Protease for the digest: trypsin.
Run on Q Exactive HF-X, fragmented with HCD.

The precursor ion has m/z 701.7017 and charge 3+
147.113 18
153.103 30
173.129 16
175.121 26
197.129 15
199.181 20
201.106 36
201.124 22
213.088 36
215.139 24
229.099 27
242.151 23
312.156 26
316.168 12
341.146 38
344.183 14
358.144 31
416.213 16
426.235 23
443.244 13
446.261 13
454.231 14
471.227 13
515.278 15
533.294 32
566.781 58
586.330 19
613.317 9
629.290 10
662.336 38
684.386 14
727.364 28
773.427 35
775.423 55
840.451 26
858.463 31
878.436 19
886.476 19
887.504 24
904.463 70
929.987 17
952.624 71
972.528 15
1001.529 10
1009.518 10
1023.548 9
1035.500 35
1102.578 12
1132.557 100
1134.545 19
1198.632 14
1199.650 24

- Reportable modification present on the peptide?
  Modifications to report: none.

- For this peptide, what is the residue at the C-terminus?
  K, that is, lysine.

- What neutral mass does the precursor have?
  By the relation M = (m/z − 1.00728) × 3, M is 2102.083 Da.

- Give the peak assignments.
  y1 +K at 147.113, y4 +GLE at 446.261, y5 +S at 533.294, y6 +E at 662.336, y7 +I at 775.423, y8 +E at 904.463, y9 +M at 1035.500, y10 +P at 1132.557, y10^2+ at 566.781, b4 at 416.213, b5 +V at 515.278, b8 +TEL at 858.463, b11 +LPM at 1199.650, b7-18 at 727.364, b8-18 at 840.451, internal SL-28 at 173.129, internal PM-28 at 201.106, internal SL at 201.124, internal PM at 229.099, internal LQ at 242.151, internal TEL at 344.183, internal PME at 358.144, internal LPME at 471.227

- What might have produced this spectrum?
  {"SSLQVTELLPMEIESGLEK": "firm, 99%"}

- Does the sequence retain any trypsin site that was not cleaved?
  No, none.

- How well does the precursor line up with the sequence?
  The computed m/z is 701.7012; the error is therefore +0.8 ppm.

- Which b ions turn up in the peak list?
  b4, b5, b8 and b11.

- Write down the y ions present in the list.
  y1, y4, y5, y6, y7, y8, y9 and y10.